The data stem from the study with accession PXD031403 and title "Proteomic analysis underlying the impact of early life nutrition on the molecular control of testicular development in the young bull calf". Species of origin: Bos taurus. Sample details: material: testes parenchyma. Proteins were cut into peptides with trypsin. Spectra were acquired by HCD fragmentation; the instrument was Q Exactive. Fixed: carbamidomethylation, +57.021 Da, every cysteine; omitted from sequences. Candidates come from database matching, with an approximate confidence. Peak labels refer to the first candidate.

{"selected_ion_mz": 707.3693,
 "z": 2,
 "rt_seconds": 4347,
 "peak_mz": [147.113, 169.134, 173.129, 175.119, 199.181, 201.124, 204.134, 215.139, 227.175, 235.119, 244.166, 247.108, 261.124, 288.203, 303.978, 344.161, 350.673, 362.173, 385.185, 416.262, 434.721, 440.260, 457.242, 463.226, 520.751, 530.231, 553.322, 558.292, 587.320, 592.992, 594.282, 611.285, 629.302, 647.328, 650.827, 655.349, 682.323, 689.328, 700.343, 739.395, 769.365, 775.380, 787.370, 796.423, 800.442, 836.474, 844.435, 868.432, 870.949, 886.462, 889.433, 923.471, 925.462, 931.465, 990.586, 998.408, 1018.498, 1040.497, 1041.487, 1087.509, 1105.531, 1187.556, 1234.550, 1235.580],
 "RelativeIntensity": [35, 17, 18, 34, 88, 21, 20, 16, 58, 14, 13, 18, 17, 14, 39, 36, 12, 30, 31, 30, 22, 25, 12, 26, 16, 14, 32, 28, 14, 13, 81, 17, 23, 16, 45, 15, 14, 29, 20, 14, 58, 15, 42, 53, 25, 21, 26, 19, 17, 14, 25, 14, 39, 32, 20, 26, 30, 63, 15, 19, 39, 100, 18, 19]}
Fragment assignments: 175.119 (y1 +R), 288.203 (y2 +I), 416.262 (y3 +Q), 553.322 (y4 +H), 739.395 (y5 +W), 796.423 (y6 +G), 925.462 (y7 +E), 1040.497 (y8 +D), 520.751 (y8++), 1187.556 (y9 +F), 594.282 (y9++), 650.827 (y10++ +L), 227.175 (b2 +IL), 199.181 (a2)
Proposed peptide: ILFDEGWHQIR
Estimated probability: 99%
Competing matches: none
Elemental formula: C66H96N18O17 | Calculated monoisotopic mass: 1412.7201 Da | Mass error: +2.8 ppm | Intensity explained: 37% | Bond coverage: 10 of 10 | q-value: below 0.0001 | Organism: Bos taurus | Neutral mass: 1412.724 Da | Order taken from the database: none